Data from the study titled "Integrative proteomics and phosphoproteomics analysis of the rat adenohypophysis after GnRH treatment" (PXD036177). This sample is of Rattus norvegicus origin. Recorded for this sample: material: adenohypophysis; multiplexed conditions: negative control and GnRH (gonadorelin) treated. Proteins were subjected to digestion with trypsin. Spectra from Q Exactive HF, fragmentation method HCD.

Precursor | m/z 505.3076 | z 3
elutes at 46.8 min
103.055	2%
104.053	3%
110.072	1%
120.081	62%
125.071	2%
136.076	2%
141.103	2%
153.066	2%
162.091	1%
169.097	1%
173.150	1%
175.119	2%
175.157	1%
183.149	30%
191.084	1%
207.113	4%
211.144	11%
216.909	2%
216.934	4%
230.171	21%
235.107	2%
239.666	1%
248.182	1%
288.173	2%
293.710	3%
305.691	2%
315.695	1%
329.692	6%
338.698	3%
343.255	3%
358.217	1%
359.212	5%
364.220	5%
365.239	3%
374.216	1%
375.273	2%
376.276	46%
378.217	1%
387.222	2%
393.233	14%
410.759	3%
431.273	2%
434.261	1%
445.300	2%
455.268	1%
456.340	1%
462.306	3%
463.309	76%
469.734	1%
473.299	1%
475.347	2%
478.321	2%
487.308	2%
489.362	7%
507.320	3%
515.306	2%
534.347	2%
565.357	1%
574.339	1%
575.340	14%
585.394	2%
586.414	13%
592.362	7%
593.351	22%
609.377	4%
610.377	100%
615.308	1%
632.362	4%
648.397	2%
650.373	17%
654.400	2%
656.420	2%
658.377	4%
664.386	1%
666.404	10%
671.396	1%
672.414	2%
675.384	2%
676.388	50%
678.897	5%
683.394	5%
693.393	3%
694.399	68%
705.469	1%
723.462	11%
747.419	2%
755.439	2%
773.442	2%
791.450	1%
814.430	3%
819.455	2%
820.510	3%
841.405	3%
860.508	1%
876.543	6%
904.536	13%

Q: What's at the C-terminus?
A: K (lysine).

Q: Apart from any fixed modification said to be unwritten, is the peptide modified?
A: Yes, it carries a TMT 6/10/11-plex tag on the N-terminus and a TMT 6/10/11-plex tag on K9.

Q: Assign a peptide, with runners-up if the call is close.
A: [TMT6plex]-YLSTPIFSK[TMT6plex] 0.99

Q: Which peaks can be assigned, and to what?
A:
  376.276 y1
  463.309 y2
  610.377 y3
  305.691 y3(2+)
  723.462 y4
  820.510 y5
  410.759 y5(2+)
  393.233 b1
  593.351 b3
  694.399 b4
  791.450 b5
  904.536 b6
  445.300 y2-H2O
  592.362 y3-H2O
  575.340 b3-H2O
  676.388 b4-H2O
  773.442 b5-H2O
  365.239 a1
  478.321 a2
  565.357 a3
  666.404 a4
  876.543 a6
  183.149 int PI-CO
  207.113 int FS-CO
  211.144 int PI
  235.107 int FS
  120.081 imm. F
  136.076 imm. Y
  230.171 whole tag

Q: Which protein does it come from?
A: Glutathione S-transferase Mu 1 (Gstm1, P04905), residues 203 to 211 (other genes whose proteins hold it: 3).

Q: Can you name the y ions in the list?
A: y1, y2, y3, y4 and y5.

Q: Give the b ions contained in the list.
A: b1, b3, b4, b5 and b6.